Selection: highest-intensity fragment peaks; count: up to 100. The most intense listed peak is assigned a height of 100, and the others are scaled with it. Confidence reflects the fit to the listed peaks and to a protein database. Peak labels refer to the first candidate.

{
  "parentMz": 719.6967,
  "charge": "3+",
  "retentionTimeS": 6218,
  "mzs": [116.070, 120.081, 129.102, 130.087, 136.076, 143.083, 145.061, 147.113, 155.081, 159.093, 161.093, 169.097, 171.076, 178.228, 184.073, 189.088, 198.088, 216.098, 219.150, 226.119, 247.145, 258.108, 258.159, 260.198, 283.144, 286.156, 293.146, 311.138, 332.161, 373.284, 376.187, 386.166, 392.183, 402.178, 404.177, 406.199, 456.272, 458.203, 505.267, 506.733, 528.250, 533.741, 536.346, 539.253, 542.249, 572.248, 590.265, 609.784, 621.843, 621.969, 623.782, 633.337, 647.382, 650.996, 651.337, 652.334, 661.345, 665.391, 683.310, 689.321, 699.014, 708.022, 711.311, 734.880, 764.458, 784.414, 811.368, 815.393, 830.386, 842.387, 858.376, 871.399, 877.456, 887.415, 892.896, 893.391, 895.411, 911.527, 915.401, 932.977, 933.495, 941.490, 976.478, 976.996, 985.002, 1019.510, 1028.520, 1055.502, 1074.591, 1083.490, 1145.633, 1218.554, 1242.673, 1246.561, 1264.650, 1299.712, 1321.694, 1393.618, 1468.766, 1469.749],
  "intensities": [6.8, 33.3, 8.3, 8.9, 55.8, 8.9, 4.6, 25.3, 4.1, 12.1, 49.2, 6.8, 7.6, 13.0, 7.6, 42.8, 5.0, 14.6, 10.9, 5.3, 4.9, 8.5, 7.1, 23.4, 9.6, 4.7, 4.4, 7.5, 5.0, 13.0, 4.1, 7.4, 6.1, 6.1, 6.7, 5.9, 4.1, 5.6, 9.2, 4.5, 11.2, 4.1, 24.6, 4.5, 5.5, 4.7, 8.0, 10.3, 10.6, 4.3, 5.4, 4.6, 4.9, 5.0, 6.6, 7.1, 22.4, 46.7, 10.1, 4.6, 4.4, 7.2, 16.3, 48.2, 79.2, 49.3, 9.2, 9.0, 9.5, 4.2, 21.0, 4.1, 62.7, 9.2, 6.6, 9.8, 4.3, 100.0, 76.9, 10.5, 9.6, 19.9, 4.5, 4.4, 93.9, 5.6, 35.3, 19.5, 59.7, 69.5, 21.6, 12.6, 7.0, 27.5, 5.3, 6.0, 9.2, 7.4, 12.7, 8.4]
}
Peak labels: no ion series assigned
Best hit: no reliable match

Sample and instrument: Protease: trypsin. Spectra were acquired by HCD fragmentation; the instrument was Orbitrap Fusion Lumos.